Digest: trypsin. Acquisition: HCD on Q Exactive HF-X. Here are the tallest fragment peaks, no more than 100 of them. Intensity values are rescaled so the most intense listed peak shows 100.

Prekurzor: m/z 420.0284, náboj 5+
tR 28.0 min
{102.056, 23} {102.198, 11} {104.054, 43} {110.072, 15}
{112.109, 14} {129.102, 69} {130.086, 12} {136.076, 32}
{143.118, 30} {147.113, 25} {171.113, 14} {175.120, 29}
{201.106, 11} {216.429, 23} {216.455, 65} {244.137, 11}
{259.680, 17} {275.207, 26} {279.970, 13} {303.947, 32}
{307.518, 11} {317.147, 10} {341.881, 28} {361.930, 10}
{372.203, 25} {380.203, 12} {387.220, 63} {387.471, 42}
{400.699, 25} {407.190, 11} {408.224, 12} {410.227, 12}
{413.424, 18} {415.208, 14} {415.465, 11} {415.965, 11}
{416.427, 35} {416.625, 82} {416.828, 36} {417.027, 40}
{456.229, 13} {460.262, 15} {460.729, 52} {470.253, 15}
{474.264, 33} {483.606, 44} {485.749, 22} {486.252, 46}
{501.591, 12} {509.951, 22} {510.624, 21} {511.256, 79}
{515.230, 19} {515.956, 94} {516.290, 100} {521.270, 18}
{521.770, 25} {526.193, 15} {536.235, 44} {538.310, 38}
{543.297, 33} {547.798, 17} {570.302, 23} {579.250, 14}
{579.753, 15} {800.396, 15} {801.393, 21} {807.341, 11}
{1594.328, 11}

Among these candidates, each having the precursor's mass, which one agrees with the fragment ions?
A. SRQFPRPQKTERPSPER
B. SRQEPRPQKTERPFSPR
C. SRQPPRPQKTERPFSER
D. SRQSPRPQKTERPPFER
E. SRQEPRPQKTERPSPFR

Candidate C: SRQPPRPQKTERPFSER.

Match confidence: 0.99
Peak labels: 175.120 -> y1, 460.729 -> y7²⁺, 511.256 -> y8²⁺, 543.297 -> y13³⁺, 244.137 -> b2, 372.203 -> b3, 410.227 -> b7²⁺, 474.264 -> b8²⁺, 538.310 -> b9²⁺, 416.427 -> precursor-H2O⁵⁺, 416.625 -> precursor-NH3⁵⁺, 102.056 -> imm E, 416.828 -> precursor-NH3⁵⁺+i, 417.027 -> precursor-NH3⁵⁺+2i